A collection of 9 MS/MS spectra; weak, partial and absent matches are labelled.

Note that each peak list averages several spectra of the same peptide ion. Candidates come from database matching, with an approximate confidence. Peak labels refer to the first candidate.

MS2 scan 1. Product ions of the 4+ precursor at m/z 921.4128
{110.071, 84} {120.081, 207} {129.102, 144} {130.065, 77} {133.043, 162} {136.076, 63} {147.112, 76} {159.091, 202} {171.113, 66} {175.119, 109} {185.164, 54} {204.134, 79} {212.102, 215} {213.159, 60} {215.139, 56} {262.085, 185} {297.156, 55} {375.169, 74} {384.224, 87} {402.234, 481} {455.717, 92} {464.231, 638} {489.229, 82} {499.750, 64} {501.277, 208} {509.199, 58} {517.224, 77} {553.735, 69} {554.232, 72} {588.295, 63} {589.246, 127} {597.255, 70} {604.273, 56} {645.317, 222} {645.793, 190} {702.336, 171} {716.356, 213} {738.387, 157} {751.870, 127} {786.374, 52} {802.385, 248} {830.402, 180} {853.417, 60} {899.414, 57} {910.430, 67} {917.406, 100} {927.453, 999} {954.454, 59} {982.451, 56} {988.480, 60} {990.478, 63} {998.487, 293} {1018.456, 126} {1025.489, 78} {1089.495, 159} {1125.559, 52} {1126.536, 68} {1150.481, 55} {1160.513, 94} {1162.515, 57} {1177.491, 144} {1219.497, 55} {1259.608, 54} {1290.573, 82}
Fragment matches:
- y1+ +K, 147.112
- y2+ +G, 204.134
- y4+ +PT, 402.234
- y6+ +GE, 588.295
- y7+ +G, 645.317
- y8+ +A, 716.356
- y9+ +N, 830.402
- y10+ +P, 927.453
- y10++, 464.231
- y11+ +A, 998.487
- y11++, 499.750
- b6+, 517.224
- b12+, 1162.515
- y1-H2O+, 129.102
- y4-H2O+, 384.224
- y10-NH3+, 910.430
- y10-NH3++, 455.717
- a6+, 489.229
- internal-PN, 212.102
- immonium H, 110.071
- immonium F, 120.081
- immonium C(cam), 133.043
- immonium Y, 136.076
- immonium W, 159.091
Putative peptide: SSEGGVFNNAAQVWN(+0.98)HTFYWN(+0.98)C(+57.02)LAPNAGGEPTGK - 30%; or SSEGGVFN(+0.98)N(+0.98)AAQVWNHTFYWNC(+57.02)LAPNAGGEPTGK - 15%; or SSEGGVFNN(+0.98)AAQVWN(+0.98)HTFYWNC(+57.02)LAPNAGGEPTGK - 15%; or SSEGGVFN(+0.98)NAAQVWN(+0.98)HTFYWNC(+57.02)LAPNAGGEPTGK - 15%

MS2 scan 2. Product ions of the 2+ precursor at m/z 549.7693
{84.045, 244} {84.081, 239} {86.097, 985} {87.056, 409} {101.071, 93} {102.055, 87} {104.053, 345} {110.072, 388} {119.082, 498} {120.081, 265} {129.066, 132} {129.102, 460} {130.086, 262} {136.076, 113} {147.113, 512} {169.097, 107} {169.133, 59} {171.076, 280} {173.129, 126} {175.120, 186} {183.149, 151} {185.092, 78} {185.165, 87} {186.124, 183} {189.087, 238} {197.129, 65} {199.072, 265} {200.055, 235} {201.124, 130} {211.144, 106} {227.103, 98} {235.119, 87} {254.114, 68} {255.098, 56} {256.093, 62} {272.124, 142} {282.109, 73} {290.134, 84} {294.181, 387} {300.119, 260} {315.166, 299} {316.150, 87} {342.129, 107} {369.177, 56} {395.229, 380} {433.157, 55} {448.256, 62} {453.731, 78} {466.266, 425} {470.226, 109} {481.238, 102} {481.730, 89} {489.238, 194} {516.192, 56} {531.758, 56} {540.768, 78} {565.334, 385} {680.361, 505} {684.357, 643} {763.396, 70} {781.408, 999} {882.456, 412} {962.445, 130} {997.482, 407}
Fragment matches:
- y1+ +K, 147.113
- y2+ +F, 294.181
- y3+ +T, 395.229
- y4+ +A, 466.266
- y5+ +V, 565.334
- y6+ +D, 680.361
- y7+ +T, 781.408
- y8+ +T, 882.456
- y9+ +N(+0.98), 997.482
- y1-H2O+, 129.102
- y1-NH3+, 130.086
- y4-H2O+, 448.256
- y7-H2O+, 763.396
- b2-H2O+, 199.072
- b2-NH3+, 200.055
- b3-H2O+, 300.119
- b5-H2O+, 516.192
- a2+, 189.087
- a3+, 290.134
- p-H2O++, 540.768
- internal-TDV, 316.150
- internal-N(+0.98)TTD, 433.157
- immonium K-NH3, 84.081
- immonium F, 120.081
Putative peptide: TN(+0.98)TTDVATFK - 99%

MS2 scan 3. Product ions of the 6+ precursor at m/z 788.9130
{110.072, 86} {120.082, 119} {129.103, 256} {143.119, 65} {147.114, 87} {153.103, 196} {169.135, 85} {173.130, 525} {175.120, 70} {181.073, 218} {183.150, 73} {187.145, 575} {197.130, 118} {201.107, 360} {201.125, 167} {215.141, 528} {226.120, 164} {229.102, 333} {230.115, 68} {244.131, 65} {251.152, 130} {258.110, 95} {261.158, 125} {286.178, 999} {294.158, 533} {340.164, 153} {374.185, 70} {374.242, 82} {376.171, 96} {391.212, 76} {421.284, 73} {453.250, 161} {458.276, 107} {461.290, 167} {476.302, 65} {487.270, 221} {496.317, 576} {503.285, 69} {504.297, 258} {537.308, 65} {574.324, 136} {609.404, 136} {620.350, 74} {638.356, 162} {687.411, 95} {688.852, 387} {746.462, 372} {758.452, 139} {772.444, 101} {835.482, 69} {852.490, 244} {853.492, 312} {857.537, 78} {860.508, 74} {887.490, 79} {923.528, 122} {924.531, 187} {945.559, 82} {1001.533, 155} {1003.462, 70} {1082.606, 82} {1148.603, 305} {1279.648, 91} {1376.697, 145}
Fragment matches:
- y1+ +R, 175.120
- y4+ +PVS, 458.276
- y8+, 857.537
- y16++, 860.508
- y18++ +GL, 945.559
- b2+ +TI, 215.141
- b3+ +A, 286.178
- b2-H2O+, 197.130
- a2+, 187.145
- internal-AGE, 258.110
- immonium H, 110.072
- immonium F, 120.082
Putative peptide: TIAGEIGSSTMPHKVNPIDFENSEGNLGLSNAVLQHLASKLPVSR - 60%

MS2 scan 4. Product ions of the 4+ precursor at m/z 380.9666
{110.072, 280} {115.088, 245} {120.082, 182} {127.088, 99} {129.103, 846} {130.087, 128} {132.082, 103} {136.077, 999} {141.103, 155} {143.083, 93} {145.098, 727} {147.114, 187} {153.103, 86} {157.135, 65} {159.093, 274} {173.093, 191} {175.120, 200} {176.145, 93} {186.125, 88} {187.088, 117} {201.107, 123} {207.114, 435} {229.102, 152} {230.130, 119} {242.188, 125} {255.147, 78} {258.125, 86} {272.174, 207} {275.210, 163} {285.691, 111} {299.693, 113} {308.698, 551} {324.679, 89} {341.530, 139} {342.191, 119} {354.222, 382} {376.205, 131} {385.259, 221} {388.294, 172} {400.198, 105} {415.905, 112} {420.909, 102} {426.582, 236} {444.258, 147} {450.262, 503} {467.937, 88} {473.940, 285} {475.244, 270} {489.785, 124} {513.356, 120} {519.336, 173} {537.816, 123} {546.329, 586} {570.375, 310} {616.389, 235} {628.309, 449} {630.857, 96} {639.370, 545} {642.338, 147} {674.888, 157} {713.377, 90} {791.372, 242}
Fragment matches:
- y1+ +R, 175.120
- y2+ +P, 272.174
- y3+ +L, 385.259
- y4+ +K, 513.356
- y5+ +G, 570.375
- y5++, 285.691
- y6++ +H, 354.222
- y8++ +RD, 489.785
- y9++ +L, 546.329
- y10++ +W, 639.370
- y10+++, 426.582
- y11++ +A, 674.888
- y11+++, 450.262
- y12+++ +A, 473.940
- b2+ +TA, 173.093
- y2-NH3+, 255.147
- y9-NH3++, 537.816
- y10-NH3++, 630.857
- a2+, 145.098
- internal-AA-CO, 115.088
- internal-AA, 143.083
- internal-GK, 186.125
- internal-AW-CO, 230.130
- internal-KL, 242.188
- internal-AW, 258.125
- immonium H, 110.072
- immonium W, 159.093
Putative peptide: TAAWLRDHGKLPR - 99%

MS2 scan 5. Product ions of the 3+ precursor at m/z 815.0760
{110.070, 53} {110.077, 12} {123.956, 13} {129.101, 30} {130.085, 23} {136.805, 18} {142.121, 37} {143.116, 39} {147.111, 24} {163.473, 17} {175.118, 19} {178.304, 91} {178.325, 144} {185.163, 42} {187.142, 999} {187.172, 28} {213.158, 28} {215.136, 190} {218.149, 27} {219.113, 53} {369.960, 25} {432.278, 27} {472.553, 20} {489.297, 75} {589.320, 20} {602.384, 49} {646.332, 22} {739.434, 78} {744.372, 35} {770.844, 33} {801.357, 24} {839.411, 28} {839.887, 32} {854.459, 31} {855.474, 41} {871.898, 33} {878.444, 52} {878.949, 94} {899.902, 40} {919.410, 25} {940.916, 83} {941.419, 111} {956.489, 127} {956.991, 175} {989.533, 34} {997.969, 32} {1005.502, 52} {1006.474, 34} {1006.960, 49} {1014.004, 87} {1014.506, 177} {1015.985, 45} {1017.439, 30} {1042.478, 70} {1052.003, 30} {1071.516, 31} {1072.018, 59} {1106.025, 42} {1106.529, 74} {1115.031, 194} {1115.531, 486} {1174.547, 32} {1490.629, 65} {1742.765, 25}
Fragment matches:
- y1+ +K, 147.111
- y2+ +A, 218.149
- y4+ +TI, 432.278
- y5+ +G, 489.297
- y6+ +L, 602.384
- y7+ +H, 739.434
- y8+ +D, 854.459
- y16++, 878.444
- y18++ +GV, 956.489
- y19++ +N(+0.98), 1014.004
- y20++ +D, 1071.516
- y21++ +S, 1115.031
- b2+ +TI, 215.136
- b19++, 1006.474
- y1-H2O+, 129.101
- y1-NH3+, 130.085
- y11-H2O++, 589.320
- y19-NH3++, 1005.502
- y21-H2O++, 1106.025
- y21-NH3++, 1106.529
- a2+, 187.142
- internal-VI-CO, 185.163
- internal-VI, 213.158
- immonium H, 110.070
- y16++ M+1, 878.949
- y18++ M+1, 956.991
- b19++ M+1, 1006.960
- y19++ M+1, 1014.506
- y20++ M+1, 1072.018
- y21++ M+1, 1115.531
Putative peptide: TISDN(+0.98)GVGMTRDEVIDHLGTIAK - 99%

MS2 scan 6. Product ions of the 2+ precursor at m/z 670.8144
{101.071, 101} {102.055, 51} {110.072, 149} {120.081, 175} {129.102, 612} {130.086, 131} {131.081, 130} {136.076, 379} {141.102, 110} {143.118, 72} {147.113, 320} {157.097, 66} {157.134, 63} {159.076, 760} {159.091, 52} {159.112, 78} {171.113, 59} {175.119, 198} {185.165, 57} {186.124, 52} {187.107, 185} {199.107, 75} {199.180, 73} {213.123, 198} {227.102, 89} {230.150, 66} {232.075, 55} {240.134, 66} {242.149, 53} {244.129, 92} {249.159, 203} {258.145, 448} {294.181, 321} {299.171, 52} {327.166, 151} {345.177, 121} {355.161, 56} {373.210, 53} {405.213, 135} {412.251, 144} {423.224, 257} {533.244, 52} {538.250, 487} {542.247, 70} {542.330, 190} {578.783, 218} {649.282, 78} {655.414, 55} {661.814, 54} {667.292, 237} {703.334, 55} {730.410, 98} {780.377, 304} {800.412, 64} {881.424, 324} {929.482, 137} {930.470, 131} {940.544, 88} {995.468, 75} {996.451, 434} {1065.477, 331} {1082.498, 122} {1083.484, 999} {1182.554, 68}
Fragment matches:
- y1+ +K, 147.113
- y2+ +F, 294.181
- y3+ +E, 423.224
- y4+ +N(+0.98), 538.250
- y5+ +E, 667.292
- y6+ +L, 780.377
- y7+ +T, 881.424
- y8+ +N(+0.98), 996.451
- y9+ +S, 1083.484
- y9++, 542.247
- y10+ +V, 1182.554
- b2+ +TG, 159.076
- b3+ +V, 258.145
- b4+ +S, 345.177
- y1-H2O+, 129.102
- y1-NH3+, 130.086
- y3-H2O+, 405.213
- y5-H2O+, 649.282
- y9-H2O+, 1065.477
- y9-H2O++, 533.244
- b3-H2O+, 240.134
- b4-H2O+, 327.166
- a2+, 131.081
- a3+, 230.150
- p-H2O++, 661.814
- internal-GV, 157.097
- internal-VS-CO, 159.112
- internal-VS, 187.107
- internal-GVS, 244.129
- immonium E, 102.055
- immonium F, 120.081
Putative peptide: TGVSN(+0.98)TLEN(+0.98)EFK - 99%

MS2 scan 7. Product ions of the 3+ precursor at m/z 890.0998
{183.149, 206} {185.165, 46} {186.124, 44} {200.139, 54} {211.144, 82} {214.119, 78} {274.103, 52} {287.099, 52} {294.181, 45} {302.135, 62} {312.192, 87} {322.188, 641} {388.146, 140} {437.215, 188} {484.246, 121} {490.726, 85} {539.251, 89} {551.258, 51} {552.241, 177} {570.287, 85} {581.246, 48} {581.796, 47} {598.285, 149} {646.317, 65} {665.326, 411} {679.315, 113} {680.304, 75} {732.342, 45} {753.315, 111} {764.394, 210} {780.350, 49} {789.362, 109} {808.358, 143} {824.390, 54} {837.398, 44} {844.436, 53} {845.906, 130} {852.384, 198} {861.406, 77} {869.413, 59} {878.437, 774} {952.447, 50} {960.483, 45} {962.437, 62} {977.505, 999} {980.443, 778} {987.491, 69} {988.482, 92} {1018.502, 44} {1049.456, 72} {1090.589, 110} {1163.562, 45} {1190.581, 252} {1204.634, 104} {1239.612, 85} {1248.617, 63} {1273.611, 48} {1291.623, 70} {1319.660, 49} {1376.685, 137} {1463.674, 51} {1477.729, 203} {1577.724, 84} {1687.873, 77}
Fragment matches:
- y2+ +FR, 322.188
- y3+ +D, 437.215
- y4+ +D, 552.241
- y5+ +L, 665.326
- y6+ +V, 764.394
- y7+ +N, 878.437
- y8+ +V, 977.505
- y9+ +I, 1090.589
- b3+ +TAE, 302.135
- b8+, 753.315
- b9+ +V, 852.384
- b10+ +Q, 980.443
- b10++, 490.726
- b11++ +P, 539.251
- b12+ +I, 1190.581
- b13+ +T, 1291.623
- b13++, 646.317
- b15+ +GD, 1463.674
- b15++, 732.342
- y7-NH3+, 861.406
- y8-NH3+, 960.483
- y18-NH3++, 1018.502
- b10-H2O+, 962.437
- b13-H2O+, 1273.611
- b17-H2O++, 837.398
- a9+, 824.390
- a10+, 952.447
- internal-PI-CO, 183.149
- internal-VN-CO, 186.124
- internal-PI, 211.144
- internal-VN, 214.119
- internal-TGD, 274.103
- internal-PIT-H2O, 294.181
- internal-PIT, 312.192
- internal-PITGD, 484.246
Putative peptide: TAEGGAEHVQPITGDN(+0.98)IVNVLDDFR - 99%

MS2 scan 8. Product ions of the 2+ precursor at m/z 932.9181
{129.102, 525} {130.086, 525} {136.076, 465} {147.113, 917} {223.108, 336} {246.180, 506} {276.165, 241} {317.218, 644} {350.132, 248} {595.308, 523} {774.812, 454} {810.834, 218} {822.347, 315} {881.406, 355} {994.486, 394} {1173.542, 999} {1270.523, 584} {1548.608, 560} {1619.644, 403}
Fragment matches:
- y1+ +K, 147.113
- y2+ +V, 246.180
- y3+ +A, 317.218
- y5+ +YD, 595.308
- b6+, 822.347
- b9+ +WFD, 1270.523
- b11+ +YD, 1548.608
- b11++, 774.812
- b12+ +A, 1619.644
- y1-H2O+, 129.102
- y1-NH3+, 130.086
- a2+, 223.108
- internal-YDA, 350.132
- immonium Y, 136.076
Putative peptide: SYYHRDWFDYDAVK - 90%

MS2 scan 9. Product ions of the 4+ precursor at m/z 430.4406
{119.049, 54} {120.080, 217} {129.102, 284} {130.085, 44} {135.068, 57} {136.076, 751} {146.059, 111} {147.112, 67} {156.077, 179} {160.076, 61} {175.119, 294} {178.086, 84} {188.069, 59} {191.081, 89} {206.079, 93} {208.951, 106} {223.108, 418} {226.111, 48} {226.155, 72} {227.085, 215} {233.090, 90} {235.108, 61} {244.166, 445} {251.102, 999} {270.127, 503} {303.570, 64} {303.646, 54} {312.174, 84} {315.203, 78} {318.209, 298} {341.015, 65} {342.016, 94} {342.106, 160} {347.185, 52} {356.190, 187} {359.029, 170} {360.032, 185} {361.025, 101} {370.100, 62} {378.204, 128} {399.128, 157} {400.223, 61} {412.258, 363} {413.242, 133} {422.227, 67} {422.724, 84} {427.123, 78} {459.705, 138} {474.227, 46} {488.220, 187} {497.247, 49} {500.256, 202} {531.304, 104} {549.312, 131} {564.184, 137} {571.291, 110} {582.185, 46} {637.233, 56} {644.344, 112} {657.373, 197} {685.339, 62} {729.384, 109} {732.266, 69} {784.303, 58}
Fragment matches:
- y1+ +R, 175.119
- y2+ +H, 312.174
- y4+ +ST, 500.256
- y5+ +A, 571.291
- y6+ +N, 685.339
- y8++ +DF, 474.227
- b2+ +SY, 251.102
- b2-H2O+, 233.090
- a2+, 223.108
- immonium F, 120.080
- immonium Y, 136.076
Putative peptide: SYDDKYDFNASTHR - 99%

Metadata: The sample is from Escherichia coli. Peptides were fragmented with HCD.